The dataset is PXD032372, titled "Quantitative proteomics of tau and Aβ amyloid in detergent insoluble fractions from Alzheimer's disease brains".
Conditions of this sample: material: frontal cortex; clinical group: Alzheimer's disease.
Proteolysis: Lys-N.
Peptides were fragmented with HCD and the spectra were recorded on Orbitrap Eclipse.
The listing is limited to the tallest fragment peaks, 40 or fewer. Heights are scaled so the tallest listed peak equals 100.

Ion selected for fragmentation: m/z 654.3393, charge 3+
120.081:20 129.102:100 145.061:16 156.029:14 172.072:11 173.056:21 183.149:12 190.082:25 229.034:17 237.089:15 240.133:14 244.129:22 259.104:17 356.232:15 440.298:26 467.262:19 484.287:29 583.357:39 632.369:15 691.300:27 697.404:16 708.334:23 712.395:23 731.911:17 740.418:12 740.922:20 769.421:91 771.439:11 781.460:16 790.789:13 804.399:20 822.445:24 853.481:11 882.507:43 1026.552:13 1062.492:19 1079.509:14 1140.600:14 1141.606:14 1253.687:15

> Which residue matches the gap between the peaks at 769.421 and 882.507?
For a gap of 113.086, the match is leucine or isoleucine (L/I), with residue mass 113.084.

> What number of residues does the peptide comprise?
Residue count: 18.

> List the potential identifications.
KQVQVEGLSGNIKFDQNG
ID confidence: 0.99
Other candidates: none

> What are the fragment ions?
120.081 b2-H2O++ | 145.061 int(SG) | 172.072 y2-H2O | 173.056 y2-NH3 | 190.082 y2 | 240.133 b2-NH3 | 259.104 int(SGN) | 356.232 b3 | 467.262 b4-NH3 | 484.287 b4 | 583.357 b5 | 691.300 y6-NH3 | 708.334 y6 | 712.395 b6 | 769.421 b7 | 804.399 y7-NH3 | 822.445 b15++ | 882.507 b8 | 1026.552 b10 | 1062.492 y10-NH3 | 1079.509 y10 | 1140.600 b11 | 1141.606 b11 13C | 1253.687 b12

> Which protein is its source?
Glutamate receptor 2 (GRIA2, P42262), residues 349 to 366.

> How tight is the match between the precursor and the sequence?
The error is -2.7 ppm, given a calculated m/z of 654.3411.

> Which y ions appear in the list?
y2, y6 and y10.

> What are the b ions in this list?
b3, b4, b5, b6, b7, b8, b10, b11, b12 and b15.